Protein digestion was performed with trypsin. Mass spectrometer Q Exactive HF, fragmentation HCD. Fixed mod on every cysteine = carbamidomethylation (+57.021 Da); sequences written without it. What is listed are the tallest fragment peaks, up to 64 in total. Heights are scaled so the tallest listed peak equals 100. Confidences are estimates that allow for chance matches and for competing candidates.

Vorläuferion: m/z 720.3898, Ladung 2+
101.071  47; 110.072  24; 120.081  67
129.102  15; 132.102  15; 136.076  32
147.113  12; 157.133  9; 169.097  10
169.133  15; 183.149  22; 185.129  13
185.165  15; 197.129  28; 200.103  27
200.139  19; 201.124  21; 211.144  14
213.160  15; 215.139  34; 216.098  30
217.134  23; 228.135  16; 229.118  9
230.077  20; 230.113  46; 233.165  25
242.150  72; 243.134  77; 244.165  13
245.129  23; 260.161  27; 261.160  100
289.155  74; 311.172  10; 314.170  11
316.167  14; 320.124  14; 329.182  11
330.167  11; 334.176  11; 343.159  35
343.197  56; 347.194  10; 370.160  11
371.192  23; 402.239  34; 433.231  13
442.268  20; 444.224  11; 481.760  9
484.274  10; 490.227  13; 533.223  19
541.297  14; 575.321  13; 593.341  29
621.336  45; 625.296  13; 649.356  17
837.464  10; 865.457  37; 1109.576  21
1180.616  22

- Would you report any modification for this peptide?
  Nope.

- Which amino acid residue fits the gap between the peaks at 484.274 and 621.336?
  Gap 137.062: histidine (H), residue mass 137.059.

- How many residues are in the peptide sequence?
  12 amino acid residues.

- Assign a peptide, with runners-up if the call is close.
  IEQLHPFPFAQL
Assignment confidence: 99%

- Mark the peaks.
  Q immonium = 101.071; H immonium = 110.072; F immonium = 120.081; y1 = 132.102; a2 = 215.139; y2-H2O = 242.150; b2 = 243.134; y2 = 260.161; y3-NH3 = 314.170; int PFA = 316.167; a3 = 343.197; b3 = 371.192; b7^2+ = 433.231; int PFAQ = 444.224; b8^2+ = 481.760; b4 = 484.274; y5 = 575.321; a5 = 593.341; b5 = 621.336; a7 = 837.464; b7 = 865.457; b9 = 1109.576; b10 = 1180.616

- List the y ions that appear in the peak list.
  y1, y2 and y5.

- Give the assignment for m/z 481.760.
  The signal at m/z 481.760 is annotated b8^2+: the first 8 residues (IEQLHPFP), charge 2+.

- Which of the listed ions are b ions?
  b2, b3, b4, b5, b7, b8, b9 and b10.

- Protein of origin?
  2-oxoglutarate dehydrogenase, mitochondrial (KGD1, P20967), residues 921 to 932.